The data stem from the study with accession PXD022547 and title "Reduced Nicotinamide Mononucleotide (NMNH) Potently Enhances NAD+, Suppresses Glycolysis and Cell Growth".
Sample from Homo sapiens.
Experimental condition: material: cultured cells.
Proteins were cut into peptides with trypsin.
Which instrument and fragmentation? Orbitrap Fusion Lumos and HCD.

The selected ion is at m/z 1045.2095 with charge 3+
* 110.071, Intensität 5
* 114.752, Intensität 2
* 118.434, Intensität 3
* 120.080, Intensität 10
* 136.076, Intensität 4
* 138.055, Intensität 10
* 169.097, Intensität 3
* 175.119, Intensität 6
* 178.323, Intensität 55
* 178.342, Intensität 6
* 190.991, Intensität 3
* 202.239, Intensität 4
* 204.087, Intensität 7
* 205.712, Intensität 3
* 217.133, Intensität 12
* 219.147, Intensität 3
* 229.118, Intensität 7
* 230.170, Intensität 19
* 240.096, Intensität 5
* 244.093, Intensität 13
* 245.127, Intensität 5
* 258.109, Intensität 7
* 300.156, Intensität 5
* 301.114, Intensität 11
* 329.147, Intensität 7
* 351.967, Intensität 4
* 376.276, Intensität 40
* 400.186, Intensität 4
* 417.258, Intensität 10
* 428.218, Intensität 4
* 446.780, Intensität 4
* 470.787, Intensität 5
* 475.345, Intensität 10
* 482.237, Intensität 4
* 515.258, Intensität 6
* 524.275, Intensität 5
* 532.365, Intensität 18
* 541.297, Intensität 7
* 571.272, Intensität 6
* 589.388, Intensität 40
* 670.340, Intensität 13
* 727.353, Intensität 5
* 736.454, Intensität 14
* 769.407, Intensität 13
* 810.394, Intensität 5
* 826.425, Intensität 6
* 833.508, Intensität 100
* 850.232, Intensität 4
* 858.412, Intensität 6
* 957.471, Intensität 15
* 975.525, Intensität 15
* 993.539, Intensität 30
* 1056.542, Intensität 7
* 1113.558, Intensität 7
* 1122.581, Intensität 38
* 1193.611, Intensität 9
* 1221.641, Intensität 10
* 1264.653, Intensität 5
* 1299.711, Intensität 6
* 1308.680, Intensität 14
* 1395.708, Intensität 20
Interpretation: VAEQLEVGMVGVNEGLISSVEC[+57.0215]PFGGVK[+229.1629]
Probability correct: 99%
Error: +0.9 ppm; Intensity explained: 73%; Backbone bonds with an ion: 20 of 27; Species: Homo sapiens; Measured neutral mass: 3132.607 Da
Marked peaks: y6 833.51; y1 376.28; y4 589.39; y8 1122.58; y7 993.54; y11 1395.71; cleaved tag 230.17; y3 532.37; b9 957.47; y10 1308.68; y5 736.45; b6 670.34; b7 769.41; int(NE) 244.09; int(PF-CO) 217.13; int(NEG) 301.11; y9 1221.64; y2 475.35; Imm-F 120.08; y6(2+) 417.26; int(EQ) 258.11; b5 541.30; int(EV) 229.12; b11 1113.56; int(AEQ) 329.15; b10 1056.54; b8 826.43; int(EQ-H2O) 240.10; b5-NH3 524.28; int(PF) 245.13; b3 300.16; int(GVNE) 400.19; b4 428.22